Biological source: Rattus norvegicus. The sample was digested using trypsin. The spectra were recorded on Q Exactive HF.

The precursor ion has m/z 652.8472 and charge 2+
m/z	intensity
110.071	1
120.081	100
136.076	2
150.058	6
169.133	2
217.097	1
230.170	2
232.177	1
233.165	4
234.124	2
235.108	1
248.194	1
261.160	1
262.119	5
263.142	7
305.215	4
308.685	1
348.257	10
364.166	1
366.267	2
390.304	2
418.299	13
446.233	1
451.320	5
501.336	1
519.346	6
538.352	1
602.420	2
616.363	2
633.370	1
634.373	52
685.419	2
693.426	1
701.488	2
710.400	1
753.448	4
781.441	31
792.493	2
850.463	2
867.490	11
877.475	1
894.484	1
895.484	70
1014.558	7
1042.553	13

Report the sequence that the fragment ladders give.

For precursor m/z 652.8472 and charge 2+: neutral mass 1303.680 Da.

b-ion series, N-terminus onward, starting at 1.007 (a proton):
b1 418.299: +417.292 = L/I with the terminal +304.21
b2 519.346: +101.047 = T
b3 634.373: +115.027 = D
b4 781.441: +147.068 = F
b5 895.484: +114.043 = N
b6 1042.553: +147.069 = F
MH+ minus water minus the last b ion: 244.12 = maybe F + P, or L/I + M; order not shown

Sequence with mass gaps: (tmtpro)-LTDFNF[gap 244.12]. Read L as L or I.

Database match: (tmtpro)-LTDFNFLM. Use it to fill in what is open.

244.12 Da is LM, whose residues add up to 244.125.
Whole peptide: calculated 1303.681 Da, measured 1303.680.

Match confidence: almost certain, 99%
Annotated peaks:
150.06: y1
263.14: y2
418.30: b1
519.35: b2
634.37: b3
781.44: b4
895.48: b5
1042.55: b6
501.34: b2-H2O
616.36: b3-H2O
877.48: b5-H2O
390.30: a1
753.45: a4
867.49: a5
1014.56: a6
233.17: FL-CO internal
234.12: FN-CO internal
261.16: FL internal
262.12: FN internal
120.08: imm. F
305.22: intact tag